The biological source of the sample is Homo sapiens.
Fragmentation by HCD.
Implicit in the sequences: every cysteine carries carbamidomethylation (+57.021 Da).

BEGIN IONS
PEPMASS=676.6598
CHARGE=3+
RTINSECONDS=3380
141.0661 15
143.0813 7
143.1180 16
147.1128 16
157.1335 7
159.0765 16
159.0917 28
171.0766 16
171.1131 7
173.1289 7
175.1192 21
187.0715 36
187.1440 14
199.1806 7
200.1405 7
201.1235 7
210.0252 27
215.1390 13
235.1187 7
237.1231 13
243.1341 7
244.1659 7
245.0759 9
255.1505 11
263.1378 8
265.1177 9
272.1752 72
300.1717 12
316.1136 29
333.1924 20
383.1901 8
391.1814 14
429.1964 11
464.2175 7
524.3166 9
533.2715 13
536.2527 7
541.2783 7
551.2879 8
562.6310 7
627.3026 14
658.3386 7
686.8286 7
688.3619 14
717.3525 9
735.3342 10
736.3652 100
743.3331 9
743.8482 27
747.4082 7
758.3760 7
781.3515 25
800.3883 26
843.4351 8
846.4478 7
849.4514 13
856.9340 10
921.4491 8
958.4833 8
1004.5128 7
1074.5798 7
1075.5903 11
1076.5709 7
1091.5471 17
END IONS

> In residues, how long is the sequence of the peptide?
19 residues.

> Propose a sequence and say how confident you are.
ADELINSGHSDAATIAEWK
Estimated confidence: 99%

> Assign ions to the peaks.
147.1128: y1, 333.1924: y2, 533.2715: y4, 747.4082: y6, 1004.5128: y9, 1091.5471: y10, 686.8286: y13++, 743.8482: y14++, 856.9340: y16++, 921.4491: y17++, 187.0715: b2, 316.1136: b3, 429.1964: b4, 800.3883: b8, 735.3342: y14-NH3++, 159.0765: a2, 159.0917: imm(W)

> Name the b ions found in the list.
b2, b3, b4 and b8.

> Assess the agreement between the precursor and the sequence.
The error is -1.0 ppm relative to the theoretical m/z of 676.6605.

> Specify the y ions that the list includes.
y1, y2, y4, y6, y9, y10, y13, y14, y16 and y17.